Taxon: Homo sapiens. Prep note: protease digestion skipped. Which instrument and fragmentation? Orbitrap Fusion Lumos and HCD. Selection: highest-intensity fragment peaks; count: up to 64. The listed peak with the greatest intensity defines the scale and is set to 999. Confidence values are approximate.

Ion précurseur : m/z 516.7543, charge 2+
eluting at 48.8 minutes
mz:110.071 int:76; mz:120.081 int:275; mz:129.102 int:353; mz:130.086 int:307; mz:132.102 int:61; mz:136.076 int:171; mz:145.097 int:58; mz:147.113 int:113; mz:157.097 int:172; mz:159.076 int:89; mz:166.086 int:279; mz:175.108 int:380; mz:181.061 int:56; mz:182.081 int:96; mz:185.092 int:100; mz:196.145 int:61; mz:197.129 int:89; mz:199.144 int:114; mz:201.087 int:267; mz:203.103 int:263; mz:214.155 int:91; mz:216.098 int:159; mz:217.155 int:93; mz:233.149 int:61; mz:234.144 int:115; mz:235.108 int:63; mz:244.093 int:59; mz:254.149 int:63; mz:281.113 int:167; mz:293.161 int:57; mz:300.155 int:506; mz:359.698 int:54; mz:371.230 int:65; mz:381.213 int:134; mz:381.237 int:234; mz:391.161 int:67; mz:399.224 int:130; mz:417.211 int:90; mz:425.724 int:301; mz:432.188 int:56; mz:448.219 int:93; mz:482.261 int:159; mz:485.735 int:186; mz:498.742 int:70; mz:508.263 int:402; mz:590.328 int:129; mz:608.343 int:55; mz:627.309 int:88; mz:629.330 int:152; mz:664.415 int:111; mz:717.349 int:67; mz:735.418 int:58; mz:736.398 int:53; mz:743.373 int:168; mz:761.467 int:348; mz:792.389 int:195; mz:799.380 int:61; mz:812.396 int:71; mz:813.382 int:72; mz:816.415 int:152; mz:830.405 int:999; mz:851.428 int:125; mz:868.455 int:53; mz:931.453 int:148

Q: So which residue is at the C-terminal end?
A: K, that is, lysine.

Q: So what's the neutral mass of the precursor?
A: Neutral mass: 1031.494 Da; formula: (m/z − 1.00728) × 2.

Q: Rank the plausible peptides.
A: TTSNFTFSK, confident, 99%

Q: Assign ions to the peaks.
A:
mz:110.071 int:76 n/a; mz:120.081 int:275 imm. F; mz:129.102 int:353 y1-H2O; mz:130.086 int:307 y1-NH3; mz:132.102 int:61 n/a; mz:136.076 int:171 n/a; mz:145.097 int:58 n/a; mz:147.113 int:113 y1; mz:157.097 int:172 n/a; mz:159.076 int:89 n/a; mz:166.086 int:279 n/a; mz:175.108 int:380 a2; mz:181.061 int:56 n/a; mz:182.081 int:96 n/a; mz:185.092 int:100 b2-H2O; mz:196.145 int:61 n/a; mz:197.129 int:89 n/a; mz:199.144 int:114 n/a; mz:201.087 int:267 n/a; mz:203.103 int:263 b2; mz:214.155 int:91 n/a; mz:216.098 int:159 n/a; mz:217.155 int:93 n/a; mz:233.149 int:61 n/a; mz:234.144 int:115 y2; mz:235.108 int:63 n/a; mz:244.093 int:59 n/a; mz:254.149 int:63 n/a; mz:281.113 int:167 n/a; mz:293.161 int:57 n/a; mz:300.155 int:506 n/a; mz:359.698 int:54 n/a; mz:371.230 int:65 n/a; mz:381.213 int:134 y3; mz:381.237 int:234 n/a; mz:391.161 int:67 n/a; mz:399.224 int:130 n/a; mz:417.211 int:90 n/a; mz:425.724 int:301 n/a; mz:432.188 int:56 n/a; mz:448.219 int:93 n/a; mz:482.261 int:159 y4; mz:485.735 int:186 n/a; mz:498.742 int:70 n/a; mz:508.263 int:402 n/a; mz:590.328 int:129 n/a; mz:608.343 int:55 n/a; mz:627.309 int:88 n/a; mz:629.330 int:152 y5; mz:664.415 int:111 n/a; mz:717.349 int:67 n/a; mz:735.418 int:58 n/a; mz:736.398 int:53 n/a; mz:743.373 int:168 y6; mz:761.467 int:348 n/a; mz:792.389 int:195 n/a; mz:799.380 int:61 n/a; mz:812.396 int:71 y7-H2O; mz:813.382 int:72 y7-NH3; mz:816.415 int:152 n/a; mz:830.405 int:999 y7; mz:851.428 int:125 n/a; mz:868.455 int:53 n/a; mz:931.453 int:148 y8

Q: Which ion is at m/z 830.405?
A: The annotation at m/z 830.405 is y7, which stands for the last 7 residues (SNFTFSK), charge 1+.

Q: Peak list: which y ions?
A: y1, y2, y3, y4, y5, y6, y7 and y8.